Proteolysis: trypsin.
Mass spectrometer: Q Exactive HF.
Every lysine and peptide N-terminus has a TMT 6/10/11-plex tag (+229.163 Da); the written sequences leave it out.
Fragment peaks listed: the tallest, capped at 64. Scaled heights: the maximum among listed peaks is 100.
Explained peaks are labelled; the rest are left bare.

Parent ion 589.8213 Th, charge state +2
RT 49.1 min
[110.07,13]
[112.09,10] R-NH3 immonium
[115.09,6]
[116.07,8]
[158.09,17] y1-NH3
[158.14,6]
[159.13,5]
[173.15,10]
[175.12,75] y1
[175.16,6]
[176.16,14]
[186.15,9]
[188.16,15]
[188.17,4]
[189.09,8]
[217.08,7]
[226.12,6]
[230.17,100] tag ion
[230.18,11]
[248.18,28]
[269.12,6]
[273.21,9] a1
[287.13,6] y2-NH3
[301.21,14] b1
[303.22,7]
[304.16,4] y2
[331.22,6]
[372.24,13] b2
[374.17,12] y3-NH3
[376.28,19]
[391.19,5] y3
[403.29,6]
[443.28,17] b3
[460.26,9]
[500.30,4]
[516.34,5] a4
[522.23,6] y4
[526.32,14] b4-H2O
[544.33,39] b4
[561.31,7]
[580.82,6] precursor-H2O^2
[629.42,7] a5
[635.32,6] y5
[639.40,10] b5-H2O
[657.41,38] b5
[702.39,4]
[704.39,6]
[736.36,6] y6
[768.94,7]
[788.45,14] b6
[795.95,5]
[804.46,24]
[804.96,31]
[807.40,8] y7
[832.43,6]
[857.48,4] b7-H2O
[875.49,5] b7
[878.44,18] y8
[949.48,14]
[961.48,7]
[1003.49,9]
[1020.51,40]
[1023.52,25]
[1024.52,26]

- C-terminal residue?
  It is arginine (R).

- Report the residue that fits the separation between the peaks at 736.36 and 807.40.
  A difference of 71.04 is observed; it matches alanine (A), residue mass 71.04.

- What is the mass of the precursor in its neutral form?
  1177.628 Da, obtained as 2 × (m/z − 1.00728).

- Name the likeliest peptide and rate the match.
  AAATLMSER
Match confidence: 99%

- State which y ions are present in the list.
  y1, y2, y3, y4, y5, y6, y7 and y8.

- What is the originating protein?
  Anion exchange protein (SLC4A1, Q2Z1P9), residues 301 to 309.

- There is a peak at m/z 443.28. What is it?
  The m/z 443.28 peak is b3, meaning the first 3 residues (AAA), charge 1+.

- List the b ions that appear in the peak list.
  b1, b2, b3, b4, b5, b6 and b7.